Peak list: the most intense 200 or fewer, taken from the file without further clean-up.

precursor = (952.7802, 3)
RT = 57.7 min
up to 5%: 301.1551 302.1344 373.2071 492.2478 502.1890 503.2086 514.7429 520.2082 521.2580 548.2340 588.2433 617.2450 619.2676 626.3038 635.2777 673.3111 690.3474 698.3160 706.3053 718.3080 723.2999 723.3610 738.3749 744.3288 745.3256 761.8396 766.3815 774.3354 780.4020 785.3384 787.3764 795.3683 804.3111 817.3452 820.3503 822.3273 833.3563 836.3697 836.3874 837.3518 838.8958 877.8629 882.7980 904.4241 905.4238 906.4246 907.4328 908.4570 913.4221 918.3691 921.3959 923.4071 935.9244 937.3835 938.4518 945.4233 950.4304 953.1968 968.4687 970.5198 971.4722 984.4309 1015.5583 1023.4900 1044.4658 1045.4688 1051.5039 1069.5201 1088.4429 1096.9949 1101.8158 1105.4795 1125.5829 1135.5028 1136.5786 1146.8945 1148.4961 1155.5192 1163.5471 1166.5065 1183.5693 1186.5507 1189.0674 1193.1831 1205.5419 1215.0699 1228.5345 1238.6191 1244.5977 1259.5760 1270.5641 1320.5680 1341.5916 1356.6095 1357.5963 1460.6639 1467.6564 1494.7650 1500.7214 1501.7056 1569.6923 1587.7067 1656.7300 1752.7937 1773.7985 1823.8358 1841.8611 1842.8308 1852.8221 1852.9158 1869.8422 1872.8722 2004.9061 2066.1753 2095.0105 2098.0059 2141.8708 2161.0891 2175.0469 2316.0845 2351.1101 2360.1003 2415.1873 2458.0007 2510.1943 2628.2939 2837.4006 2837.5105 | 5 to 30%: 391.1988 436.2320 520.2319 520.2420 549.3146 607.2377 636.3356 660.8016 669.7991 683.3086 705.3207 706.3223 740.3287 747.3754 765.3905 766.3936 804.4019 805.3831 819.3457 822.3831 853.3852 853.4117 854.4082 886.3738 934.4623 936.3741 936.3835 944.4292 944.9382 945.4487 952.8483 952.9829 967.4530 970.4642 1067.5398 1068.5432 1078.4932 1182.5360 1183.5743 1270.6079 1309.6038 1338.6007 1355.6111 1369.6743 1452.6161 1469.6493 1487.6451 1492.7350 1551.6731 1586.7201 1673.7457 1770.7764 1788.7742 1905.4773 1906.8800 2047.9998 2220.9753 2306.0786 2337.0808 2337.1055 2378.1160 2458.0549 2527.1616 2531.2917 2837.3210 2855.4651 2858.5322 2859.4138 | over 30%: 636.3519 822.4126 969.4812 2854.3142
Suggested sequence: LYNEYGLNSQSSMVSDVFGESINFR, secure
Monoisotopic mass: 2855.3072 Da | Error: +4.0 ppm | Explained intensity: 42% | Bonds covered: 18 of 24 | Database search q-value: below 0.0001 | Neutral mass: 2855.319 Da | Residues whose order the peaks leave open: L1-N3, S9-Q10, N23-R25
Explained peaks: 436.23 y3, 549.31 y4, 636.35 y5, 765.39 y6, 822.41 y7, 969.48 y8, 1183.57 y10, 1270.61 y11, 1369.67 y12, 1500.72 y13, 945.45 y17++, 2337.08 y21, 391.20 b3, 520.24 b4, 683.31 b5, 740.33 b6, 853.41 b7, 967.45 b8, 1182.54 b10, 1487.65 b13, 1586.72 b14, 1673.75 b15, 1788.77 b16, 2220.98 b20, 747.38 y6-H2O, 804.40 y7-H2O, 805.38 y7-NH3, 503.21 b4-NH3, 723.30 b6-NH3, 836.39 b7-NH3, 950.43 b8-NH3, 1338.60 b12-H2O, 1469.65 b13-H2O, 1569.69 b14-NH3, 1656.73 b15-NH3, 1770.78 b16-H2O, 1869.84 b17-H2O, 492.25 a4, 302.13 internal VSD, 766.39 y6 M+1, 854.41 b7 M+1

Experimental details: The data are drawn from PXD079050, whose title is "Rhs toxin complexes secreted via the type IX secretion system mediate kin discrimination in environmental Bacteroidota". The biological material was derived from Chryseobacterium nematophagum. Sample conditions: material: culture supernatant (secreted proteins); time: overnight culture; extract: TCA precipitation. Digestion enzyme: trypsin. Recorded on timsTOF HT.